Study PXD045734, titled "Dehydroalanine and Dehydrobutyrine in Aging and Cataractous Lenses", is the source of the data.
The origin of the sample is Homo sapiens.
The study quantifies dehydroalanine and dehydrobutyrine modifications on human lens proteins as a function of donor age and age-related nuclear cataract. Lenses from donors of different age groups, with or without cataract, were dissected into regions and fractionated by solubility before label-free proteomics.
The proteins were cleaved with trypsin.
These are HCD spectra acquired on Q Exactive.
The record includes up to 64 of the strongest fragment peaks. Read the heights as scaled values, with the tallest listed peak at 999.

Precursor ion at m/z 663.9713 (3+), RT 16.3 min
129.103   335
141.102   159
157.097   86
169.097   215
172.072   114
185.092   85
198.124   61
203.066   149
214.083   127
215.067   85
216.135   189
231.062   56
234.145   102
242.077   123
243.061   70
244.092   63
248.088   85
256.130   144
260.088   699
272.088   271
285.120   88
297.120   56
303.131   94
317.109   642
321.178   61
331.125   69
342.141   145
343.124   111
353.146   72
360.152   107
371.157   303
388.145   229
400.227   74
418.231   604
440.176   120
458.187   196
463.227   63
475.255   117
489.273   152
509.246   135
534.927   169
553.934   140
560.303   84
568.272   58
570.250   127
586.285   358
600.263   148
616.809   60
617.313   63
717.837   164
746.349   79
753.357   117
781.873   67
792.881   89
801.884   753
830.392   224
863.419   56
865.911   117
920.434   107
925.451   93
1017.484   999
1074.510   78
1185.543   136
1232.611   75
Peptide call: (+57.02)-SDGAPASDSKPGSSEAAPSSK [65%]
Peak assignments: 234.145 -> y2 +SK, 321.178 -> y3 +S, 418.231 -> y4 +P, 560.303 -> y6 +AA, 863.419 -> y9 +SSE, 920.434 -> y10 +G, 1017.484 -> y11 +P, 509.246 -> y11^2, 1232.611 -> y13 +SK, 616.809 -> y13^2, 717.837 -> y15^2 +SD, 753.357 -> y16^2 +A, 801.884 -> y17^2 +P, 865.911 -> y19^2 +GA, 260.088 -> b2 +(+57.02)-SD, 317.109 -> b3 +G, 388.145 -> b4 +A, 129.103 -> y1-H2O, 216.135 -> y2-H2O, 792.881 -> y17-H2O^2, 242.077 -> b2-H2O, 360.152 -> a4, 141.102 -> int. AP-CO, 157.097 -> int. PS-CO, 169.097 -> int. AP, 185.092 -> int. PS, 203.066 -> int. SD, 244.092 -> int. DGA, 256.130 -> int. PAS, 371.157 -> int. PASD, 458.187 -> int. PASDS, 586.285 -> int. PASDSK, 617.313 -> y13^2+i